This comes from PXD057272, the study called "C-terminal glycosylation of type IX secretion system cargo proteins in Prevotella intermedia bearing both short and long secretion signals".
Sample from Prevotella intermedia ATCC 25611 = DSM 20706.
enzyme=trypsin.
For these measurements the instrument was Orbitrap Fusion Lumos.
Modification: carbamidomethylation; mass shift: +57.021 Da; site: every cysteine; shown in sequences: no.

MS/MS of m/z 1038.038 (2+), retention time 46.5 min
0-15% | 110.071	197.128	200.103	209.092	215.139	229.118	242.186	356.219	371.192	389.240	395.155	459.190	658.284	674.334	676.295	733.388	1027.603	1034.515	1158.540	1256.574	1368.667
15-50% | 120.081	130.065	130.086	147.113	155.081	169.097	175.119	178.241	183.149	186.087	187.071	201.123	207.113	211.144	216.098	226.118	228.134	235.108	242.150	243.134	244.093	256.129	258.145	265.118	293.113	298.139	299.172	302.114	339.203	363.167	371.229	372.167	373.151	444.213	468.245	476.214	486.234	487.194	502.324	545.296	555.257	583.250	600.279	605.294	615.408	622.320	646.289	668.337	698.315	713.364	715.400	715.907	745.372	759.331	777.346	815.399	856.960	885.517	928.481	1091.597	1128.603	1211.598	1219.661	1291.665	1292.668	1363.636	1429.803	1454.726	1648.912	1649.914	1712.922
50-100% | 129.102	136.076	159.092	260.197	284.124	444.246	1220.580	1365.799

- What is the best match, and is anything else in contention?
  YAQPGEPLQEM(+15.99)TVILELK (99%)

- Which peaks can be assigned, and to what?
  129.102 = y1-H2O, 130.086 = y1-NH3, 136.076 = Imm-Y, 147.113 = y1, 207.113 = a2, 235.108 = b2, 242.186 = y2-H2O, 260.197 = y2, 284.124 = int(PGE), 339.203 = int(PLQ), 356.219 = int(ILE), 363.167 = b3, 371.192 = int(LQE), 371.229 = y3-H2O, 389.240 = y3, 468.245 = int(EPLQ), 502.324 = y4, 615.408 = y5, 622.320 = int(PGEPLQ), 646.289 = b6, 715.400 = y12++, 715.907 = y12++ isotope, 856.960 = y15++, 1027.603 = y9-CH4SO, 1091.597 = y9, 1219.661 = y10, 1365.799 = y12-CH4SO, 1429.803 = y12, 1648.912 = y15-CH4SO, 1649.914 = y15-CH4SO isotope, 1712.922 = y15

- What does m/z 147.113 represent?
  The m/z 147.113 peak is y1, meaning the last residue (K), charge 1+.

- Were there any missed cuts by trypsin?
  No.

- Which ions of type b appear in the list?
  b2, b3 and b6.